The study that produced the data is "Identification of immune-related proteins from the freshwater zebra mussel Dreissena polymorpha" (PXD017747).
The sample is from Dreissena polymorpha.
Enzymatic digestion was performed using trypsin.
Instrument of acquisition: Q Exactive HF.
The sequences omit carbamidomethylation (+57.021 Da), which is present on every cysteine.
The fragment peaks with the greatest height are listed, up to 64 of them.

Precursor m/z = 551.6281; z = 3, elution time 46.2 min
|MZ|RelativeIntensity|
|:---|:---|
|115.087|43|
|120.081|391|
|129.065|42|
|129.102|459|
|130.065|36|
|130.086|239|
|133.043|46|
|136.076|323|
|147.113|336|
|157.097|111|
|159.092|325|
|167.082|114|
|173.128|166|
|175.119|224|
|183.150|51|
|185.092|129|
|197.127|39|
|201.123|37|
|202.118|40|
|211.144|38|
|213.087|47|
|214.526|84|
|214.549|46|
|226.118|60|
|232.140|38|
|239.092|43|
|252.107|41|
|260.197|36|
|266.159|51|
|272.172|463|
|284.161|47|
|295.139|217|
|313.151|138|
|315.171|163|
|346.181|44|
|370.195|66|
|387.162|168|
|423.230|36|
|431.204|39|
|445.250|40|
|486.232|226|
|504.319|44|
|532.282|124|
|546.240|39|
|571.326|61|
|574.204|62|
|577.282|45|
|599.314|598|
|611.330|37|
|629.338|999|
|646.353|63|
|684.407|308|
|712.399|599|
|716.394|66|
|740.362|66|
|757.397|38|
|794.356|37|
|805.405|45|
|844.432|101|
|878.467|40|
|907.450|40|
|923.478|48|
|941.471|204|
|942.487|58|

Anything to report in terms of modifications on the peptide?
Negative.

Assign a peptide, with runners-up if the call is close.
RDDVLIPSQPSVNGR
Estimated confidence: 0.99

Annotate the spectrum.
157.097 -> int PS-CO | 167.082 -> int PS-H2O | 175.119 -> y1 | 183.150 -> int IP-CO | 185.092 -> int PS | 211.144 -> int IP | 226.118 -> int QP | 232.140 -> y2 | 284.161 -> int PSV | 295.139 -> int PSQ-H2O | 313.151 -> int PSQ | 315.171 -> y6++ | 346.181 -> y3 | 370.195 -> y7-H2O++ | 387.162 -> b3 | 445.250 -> y4 | 486.232 -> b4 | 532.282 -> y5 | 599.314 -> b5 | 611.330 -> y6-H2O | 629.338 -> y6 | 684.407 -> a6 | 712.399 -> b6 | 740.362 -> y7-NH3 | 757.397 -> y7 | 844.432 -> y8 | 878.467 -> b8-H2O | 923.478 -> y9-H2O | 941.471 -> y9

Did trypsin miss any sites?
1, namely after R1.